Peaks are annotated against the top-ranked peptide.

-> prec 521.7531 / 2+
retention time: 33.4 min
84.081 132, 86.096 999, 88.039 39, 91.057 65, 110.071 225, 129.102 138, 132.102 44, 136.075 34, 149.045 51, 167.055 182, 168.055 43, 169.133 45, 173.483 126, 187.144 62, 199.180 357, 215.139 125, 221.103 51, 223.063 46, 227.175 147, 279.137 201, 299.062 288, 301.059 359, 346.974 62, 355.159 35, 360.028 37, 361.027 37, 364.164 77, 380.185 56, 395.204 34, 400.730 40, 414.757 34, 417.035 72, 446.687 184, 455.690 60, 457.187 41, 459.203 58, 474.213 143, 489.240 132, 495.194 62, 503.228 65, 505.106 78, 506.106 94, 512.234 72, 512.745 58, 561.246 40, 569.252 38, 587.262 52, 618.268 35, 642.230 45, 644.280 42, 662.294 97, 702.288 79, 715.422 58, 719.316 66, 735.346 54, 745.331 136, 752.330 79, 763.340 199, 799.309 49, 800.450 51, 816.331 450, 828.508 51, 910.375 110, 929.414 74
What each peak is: y4 (459.203) | y5 (587.262) | y6 (702.288) | y7 (816.331) | y8 (929.414) | b2 (227.175) | y4-CH4SO (395.204) | y7-CH4SO (752.330) | y7-NH3 (799.309) | a2 (199.180) | precursor-H2O^2 (512.745) | int. NDQH (495.194) | imm(L/I) (86.096) | imm(D) (88.039) | imm(H) (110.071)
Plausible peptides: {"LLNDQHM[Oxidation]GV": "99%"}
Formula: C43H71N13O15S
Monoisotopic mass: 1041.4913 Da
Bonds covered: 5 of 8
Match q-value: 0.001
Species: Homo sapiens
Precursor neutral mass: 1041.492 Da
Residues the ladder does not order: H6-V9
Likely co-fragmented peptide: RMADSTTM[Oxidation]L, 2+, precursor 521.24. Ions: y1 (132.102) | y2 (279.137) | y3 (380.185) | b4 (474.213) | b5 (561.246) | b6 (662.294) | b7 (763.340) | b8 (910.375)

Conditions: Sample from Homo sapiens. The sample: run type: fraction series; strain: SK-N-MC expressing HLA-A*02:01; material: cells; health: Ewing sarcoma; treatment: interferon gamma; dose: 100 IU/mL; time: 24 h; extract: HLA class I peptides (bb7.2 immunoprecipitation); fraction: 6. A protease was not used on the sample before the peptides were measured. The measurements used Orbitrap Fusion as the mass spectrometer and HCD for fragmentation.